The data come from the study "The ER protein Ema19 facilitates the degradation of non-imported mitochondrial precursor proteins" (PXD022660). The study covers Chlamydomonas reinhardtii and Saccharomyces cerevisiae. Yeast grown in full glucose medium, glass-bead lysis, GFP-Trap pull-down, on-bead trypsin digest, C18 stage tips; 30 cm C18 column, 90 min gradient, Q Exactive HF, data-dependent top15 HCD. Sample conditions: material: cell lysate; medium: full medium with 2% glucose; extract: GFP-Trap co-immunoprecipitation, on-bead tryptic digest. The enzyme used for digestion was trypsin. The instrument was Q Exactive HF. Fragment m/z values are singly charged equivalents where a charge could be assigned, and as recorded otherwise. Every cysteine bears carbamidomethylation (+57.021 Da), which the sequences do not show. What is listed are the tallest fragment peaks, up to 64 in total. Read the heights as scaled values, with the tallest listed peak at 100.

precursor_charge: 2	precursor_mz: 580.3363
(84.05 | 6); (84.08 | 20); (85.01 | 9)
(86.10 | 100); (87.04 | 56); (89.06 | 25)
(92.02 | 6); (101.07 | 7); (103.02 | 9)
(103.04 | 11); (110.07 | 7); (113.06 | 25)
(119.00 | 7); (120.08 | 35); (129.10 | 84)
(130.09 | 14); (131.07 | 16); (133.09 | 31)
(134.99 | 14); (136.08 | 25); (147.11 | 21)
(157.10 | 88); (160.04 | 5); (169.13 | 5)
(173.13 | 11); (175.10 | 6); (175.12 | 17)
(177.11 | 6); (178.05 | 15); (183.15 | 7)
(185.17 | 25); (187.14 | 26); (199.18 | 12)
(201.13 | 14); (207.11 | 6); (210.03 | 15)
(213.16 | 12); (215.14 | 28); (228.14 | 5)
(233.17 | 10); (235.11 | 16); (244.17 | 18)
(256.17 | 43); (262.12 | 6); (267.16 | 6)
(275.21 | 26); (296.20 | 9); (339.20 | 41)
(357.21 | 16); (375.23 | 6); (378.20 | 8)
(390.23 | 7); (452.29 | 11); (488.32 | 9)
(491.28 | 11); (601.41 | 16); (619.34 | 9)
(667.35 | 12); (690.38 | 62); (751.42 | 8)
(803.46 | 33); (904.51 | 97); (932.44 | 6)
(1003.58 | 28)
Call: [Carbamyl]-LVTLAQTDKK
Assignment confidence: 90%
Formula: C50H90N14O17
Precursor mass error: -2.4 ppm
Intensity explained: 60%
Cleavages seen: 9 of 9
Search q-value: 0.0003
Protein's organism: Saccharomyces cerevisiae
Precursor neutral mass: 1158.658 Da
Labelled peaks: 86.10 is immonium L/I | 904.51 is y8 | 157.10 is b1 | 129.10 is a1 | 690.38 is y6 | 256.17 is b2 | 339.20 is b3-H2O | 803.46 is y7 | 215.14 is int(TL) | 1003.58 is y9 | 187.14 is int(TL-CO) | 275.21 is y2 | 147.11 is y1 | 84.08 is immonium K-NH3 | 357.21 is b3 | 201.13 is int(VT) | 130.09 is y1-NH3 | 173.13 is int(VT-CO) | 452.29 is b4-H2O | 491.28 is y4 | 619.34 is y5 | 101.07 is immonium Q | 390.23 is y3 | 84.05 is immonium Q-NH3